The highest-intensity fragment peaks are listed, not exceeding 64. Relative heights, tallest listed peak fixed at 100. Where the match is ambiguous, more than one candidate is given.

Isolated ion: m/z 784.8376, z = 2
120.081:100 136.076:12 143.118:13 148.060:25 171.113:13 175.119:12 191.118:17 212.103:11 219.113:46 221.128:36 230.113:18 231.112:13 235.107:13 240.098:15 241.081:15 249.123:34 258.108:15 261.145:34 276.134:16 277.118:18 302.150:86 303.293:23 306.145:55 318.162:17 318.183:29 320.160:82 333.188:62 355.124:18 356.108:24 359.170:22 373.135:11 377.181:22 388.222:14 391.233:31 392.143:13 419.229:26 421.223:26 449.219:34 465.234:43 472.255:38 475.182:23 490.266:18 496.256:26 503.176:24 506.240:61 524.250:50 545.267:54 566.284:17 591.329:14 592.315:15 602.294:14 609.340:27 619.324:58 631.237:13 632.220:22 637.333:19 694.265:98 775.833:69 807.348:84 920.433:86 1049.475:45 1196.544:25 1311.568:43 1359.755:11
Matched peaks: 175.12: y1 +R; 333.19: y3 +GT; 545.27: y5 +PD; 694.27: y6 +C(+45.99); 807.35: y7 +L; 920.43: y8 +L; 1049.48: y9 +E; 1196.54: y10 +F; 1311.57: y11 +D; 258.11: b2 +QE; 373.14: b3 +D; 240.10: b2-18; 241.08: b2-17; 355.12: b3-18; 356.11: b3-17; 503.18: b4-17; 631.24: b5-18; 632.22: b5-17; 230.11: a2; 775.83: precursor-18(2+); 249.12: internal-FE-28; 277.12: internal-FE; 392.14: internal-EDF; 120.08: imm F
Sequence: QEDFELLC(+45.99)PDGTR
Est. probability: 99%
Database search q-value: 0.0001

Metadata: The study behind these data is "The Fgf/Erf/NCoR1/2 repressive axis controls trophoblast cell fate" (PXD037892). Taxon: Mus musculus. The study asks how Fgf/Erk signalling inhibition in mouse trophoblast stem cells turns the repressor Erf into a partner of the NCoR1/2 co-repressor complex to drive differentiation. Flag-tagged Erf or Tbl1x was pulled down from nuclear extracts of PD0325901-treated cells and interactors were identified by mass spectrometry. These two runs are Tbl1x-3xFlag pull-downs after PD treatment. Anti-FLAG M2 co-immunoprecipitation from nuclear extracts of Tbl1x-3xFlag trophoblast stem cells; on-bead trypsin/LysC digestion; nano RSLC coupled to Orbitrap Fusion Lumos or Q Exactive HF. Recorded for this sample: strain: TSGFP trophoblast stem cell line; material: trophoblast stem cells; genotype: Tbl1x-3xFlag overexpression; treatment: PD0325901; dose: 3 µM; extract: anti-FLAG co-immunoprecipitation of nuclear extract, on-bead digest; method: Q Exactive HF. Cleavage enzyme: trypsin. Acquired with HCD fragmentation.